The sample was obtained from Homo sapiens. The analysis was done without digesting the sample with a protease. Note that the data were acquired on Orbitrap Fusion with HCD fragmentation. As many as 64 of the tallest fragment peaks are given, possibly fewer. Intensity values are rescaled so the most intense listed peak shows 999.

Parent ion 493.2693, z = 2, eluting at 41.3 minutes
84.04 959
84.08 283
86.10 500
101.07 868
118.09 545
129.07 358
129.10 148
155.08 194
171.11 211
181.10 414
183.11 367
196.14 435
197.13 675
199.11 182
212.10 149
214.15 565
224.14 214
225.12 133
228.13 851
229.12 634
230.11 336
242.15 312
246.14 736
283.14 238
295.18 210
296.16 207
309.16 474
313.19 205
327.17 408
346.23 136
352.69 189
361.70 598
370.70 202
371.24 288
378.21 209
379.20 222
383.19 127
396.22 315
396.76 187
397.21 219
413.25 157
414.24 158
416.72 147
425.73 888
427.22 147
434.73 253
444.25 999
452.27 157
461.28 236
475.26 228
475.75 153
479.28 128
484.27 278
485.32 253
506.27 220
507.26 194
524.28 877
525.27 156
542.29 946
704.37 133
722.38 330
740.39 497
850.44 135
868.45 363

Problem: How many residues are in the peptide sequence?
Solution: It contains 9 residues.

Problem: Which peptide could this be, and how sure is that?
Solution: QIATQPTQV
Estimated probability: 99%
Next best: -

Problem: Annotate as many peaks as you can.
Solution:
84.04,immonium Q-NH3
86.10,immonium L/I
101.07,a1
118.09,y1
171.11,int PT-CO
181.10,int PT-H2O
199.11,int PT
212.10,int TQ-H2O
214.15,a2
224.14,b2-H2O
225.12,b2-NH3
228.13,y2-H2O
229.12,y2-NH3
230.11,int TQ
242.15,b2
246.14,y2
295.18,b3-H2O
296.16,b3-NH3
309.16,int TQP-H2O
313.19,b3
327.17,int TQP
396.22,b4-H2O
397.21,b4-NH3
414.24,b4
427.22,y4-NH3
444.25,y4
484.27,prec-H2O++
524.28,b5-H2O
542.29,b5
722.38,b7-H2O
740.39,b7
850.44,b8-H2O
868.45,b8

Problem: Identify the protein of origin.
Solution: Serine/threonine-protein kinase OSR1 (OXSR1, O95747), residues 398 to 406.

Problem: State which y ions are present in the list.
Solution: y1, y2 and y4.

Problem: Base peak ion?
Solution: The peak at m/z 444.25 is assigned to y4, which represents the last 4 residues (PTQV), charge 1+.